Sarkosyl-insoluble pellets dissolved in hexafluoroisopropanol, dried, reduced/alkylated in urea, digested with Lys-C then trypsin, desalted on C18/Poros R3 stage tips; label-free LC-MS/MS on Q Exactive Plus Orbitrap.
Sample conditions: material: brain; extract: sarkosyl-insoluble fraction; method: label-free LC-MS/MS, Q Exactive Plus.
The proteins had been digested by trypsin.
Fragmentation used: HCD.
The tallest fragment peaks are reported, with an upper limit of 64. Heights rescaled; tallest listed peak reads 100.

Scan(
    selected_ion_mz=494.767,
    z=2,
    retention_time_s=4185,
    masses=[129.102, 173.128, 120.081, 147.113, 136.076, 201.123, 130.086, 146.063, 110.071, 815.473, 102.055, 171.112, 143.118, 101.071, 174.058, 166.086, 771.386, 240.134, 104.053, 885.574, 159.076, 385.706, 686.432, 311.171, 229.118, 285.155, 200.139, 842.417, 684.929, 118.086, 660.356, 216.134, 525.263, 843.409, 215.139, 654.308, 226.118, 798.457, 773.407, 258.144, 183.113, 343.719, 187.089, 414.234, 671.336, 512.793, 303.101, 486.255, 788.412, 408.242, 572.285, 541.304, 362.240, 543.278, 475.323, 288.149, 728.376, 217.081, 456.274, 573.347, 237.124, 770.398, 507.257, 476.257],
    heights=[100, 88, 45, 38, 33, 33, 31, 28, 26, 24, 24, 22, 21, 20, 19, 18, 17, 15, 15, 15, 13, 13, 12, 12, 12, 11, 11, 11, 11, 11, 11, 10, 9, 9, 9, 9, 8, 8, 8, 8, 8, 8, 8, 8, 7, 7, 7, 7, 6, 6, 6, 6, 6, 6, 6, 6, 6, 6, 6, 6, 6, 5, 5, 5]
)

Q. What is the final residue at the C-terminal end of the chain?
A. Lysine (K).

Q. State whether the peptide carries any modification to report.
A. Yes, it carries acetylation on the N-terminus.

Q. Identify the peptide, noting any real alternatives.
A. [+42.0106]-MELRVGNK [confident]

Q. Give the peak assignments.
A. 147.113 y1 | 573.347 y5 | 686.432 y6 | 343.719 y6 2+ | 815.473 y7 | 408.242 y7 2+ | 174.058 b1 | 303.101 b2 | 572.285 b4 | 728.376 b6 | 842.417 b7 | 129.102 y1-H2O | 130.086 y1-NH3 | 146.063 a1 | 486.255 prec-NH3 2+ | 102.055 immonium E | 104.053 immonium M

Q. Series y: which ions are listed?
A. y1, y5, y6 and y7.

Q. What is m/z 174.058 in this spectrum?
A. The signal at m/z 174.058 corresponds to b1, namely the first residue (M), charge 1+.

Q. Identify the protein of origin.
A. Casein kinase I isoform epsilon (CSNK1E, P49674), residues 1 to 8.

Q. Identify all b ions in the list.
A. b1, b2, b4, b6 and b7.